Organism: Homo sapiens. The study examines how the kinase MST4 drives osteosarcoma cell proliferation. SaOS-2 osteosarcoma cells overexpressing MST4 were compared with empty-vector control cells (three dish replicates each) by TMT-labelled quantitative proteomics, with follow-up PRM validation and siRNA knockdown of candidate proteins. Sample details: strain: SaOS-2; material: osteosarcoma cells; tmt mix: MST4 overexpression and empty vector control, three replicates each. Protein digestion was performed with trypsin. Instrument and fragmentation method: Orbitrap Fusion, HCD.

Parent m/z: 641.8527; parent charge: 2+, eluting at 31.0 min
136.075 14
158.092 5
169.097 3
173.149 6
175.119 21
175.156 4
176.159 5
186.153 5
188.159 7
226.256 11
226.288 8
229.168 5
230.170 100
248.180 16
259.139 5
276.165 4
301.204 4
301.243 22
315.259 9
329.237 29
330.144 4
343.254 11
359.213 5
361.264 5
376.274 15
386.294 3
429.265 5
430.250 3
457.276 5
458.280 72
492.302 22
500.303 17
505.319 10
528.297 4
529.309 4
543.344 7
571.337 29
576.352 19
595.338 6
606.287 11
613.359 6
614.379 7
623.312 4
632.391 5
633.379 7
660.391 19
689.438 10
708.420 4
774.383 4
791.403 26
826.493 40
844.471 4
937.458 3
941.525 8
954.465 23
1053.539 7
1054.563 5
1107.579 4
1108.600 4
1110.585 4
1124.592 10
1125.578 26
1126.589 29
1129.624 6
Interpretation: [TMT6plex]-VYPAPSYTR (prob. 0.99)
Molecular formula: C57[13C]4H92N13[15N]O16; Theoretical neutral mass: 1281.6920 Da; Bonds covered: 6 of 8; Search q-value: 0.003; Protein's organism: Homo sapiens; Stretches of unproven order: P3-A4, P5-S6
Fragment matches:
136.075 14 imm. Y
158.092 5 y1-NH3
169.097 3 ?
173.149 6 ?
175.119 21 y1
175.156 4 ?
176.159 5 ?
186.153 5 ?
188.159 7 ?
226.256 11 ?
226.288 8 ?
229.168 5 ?
230.170 100 tag ion
248.180 16 ?
259.139 5 y2-NH3
276.165 4 y2
301.204 4 ?
301.243 22 a1
315.259 9 ?
329.237 29 b1
330.144 4 ?
343.254 11 ?
359.213 5 ?
361.264 5 ?
376.274 15 ?
386.294 3 ?
429.265 5 ?
430.250 3 ?
457.276 5 ?
458.280 72 ?
492.302 22 b2
500.303 17 ?
505.319 10 ?
528.297 4 ?
529.309 4 ?
543.344 7 ?
571.337 29 b3-H2O
576.352 19 ?
595.338 6 ?
606.287 11 y5-NH3
613.359 6 ?
614.379 7 ?
623.312 4 y5
632.391 5 a4
633.379 7 ?
660.391 19 b4
689.438 10 ?
708.420 4 ?
774.383 4 y7-NH3
791.403 26 y7
826.493 40 ?
844.471 4 b6
937.458 3 ?
941.525 8 ?
954.465 23 y8
1053.539 7 ?
1054.563 5 ?
1107.579 4 ?
1108.600 4 ?
1110.585 4 ?
1124.592 10 ?
1125.578 26 ?
1126.589 29 ?
1129.624 6 ?